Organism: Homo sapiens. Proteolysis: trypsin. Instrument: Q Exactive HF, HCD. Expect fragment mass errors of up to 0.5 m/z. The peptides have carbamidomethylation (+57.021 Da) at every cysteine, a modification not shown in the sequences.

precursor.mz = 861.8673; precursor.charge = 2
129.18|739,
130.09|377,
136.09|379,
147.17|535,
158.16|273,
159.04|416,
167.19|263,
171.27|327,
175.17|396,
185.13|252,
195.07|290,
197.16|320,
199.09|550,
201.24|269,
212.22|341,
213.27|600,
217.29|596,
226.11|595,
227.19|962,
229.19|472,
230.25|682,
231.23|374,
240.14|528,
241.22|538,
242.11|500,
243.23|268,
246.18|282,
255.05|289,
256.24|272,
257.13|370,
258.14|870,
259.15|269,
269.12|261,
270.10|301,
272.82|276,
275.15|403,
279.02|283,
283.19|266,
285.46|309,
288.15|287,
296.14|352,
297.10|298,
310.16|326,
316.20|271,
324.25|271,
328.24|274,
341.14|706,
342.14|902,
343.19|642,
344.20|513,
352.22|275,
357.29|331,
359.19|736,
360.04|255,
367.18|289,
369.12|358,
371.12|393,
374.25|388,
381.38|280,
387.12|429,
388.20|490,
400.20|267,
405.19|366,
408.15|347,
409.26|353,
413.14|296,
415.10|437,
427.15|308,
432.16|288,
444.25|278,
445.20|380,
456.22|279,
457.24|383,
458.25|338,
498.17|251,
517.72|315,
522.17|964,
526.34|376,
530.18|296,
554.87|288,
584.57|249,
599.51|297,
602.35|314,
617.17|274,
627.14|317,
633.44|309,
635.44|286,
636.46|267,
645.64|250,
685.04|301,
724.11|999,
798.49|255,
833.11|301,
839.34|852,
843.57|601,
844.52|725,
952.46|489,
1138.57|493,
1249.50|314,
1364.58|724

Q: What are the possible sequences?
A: QETPEWLDSDSCQK, probability 99%

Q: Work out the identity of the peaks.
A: 147.17: y1 | 275.15: y2 | 522.17: y4 | 839.34: y7 | 952.46: y8 | 1138.57: y9 | 1364.58: y11 | 258.14: b2 | 359.19: b3 | 456.22: b4 | 240.14: b2-H2O | 341.14: b3-H2O | 342.14: b3-NH3 | 159.04: imm(W) | 360.04: b3 iso1

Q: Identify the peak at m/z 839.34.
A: That peak, m/z 839.34, is y7: the last 7 residues (DSDSCQK), charge 1+.

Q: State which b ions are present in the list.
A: b2, b3 and b4.

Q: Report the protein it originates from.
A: WD repeat and FYVE domain-containing protein 2 (WDFY2, Q96P53), residues 276 to 289.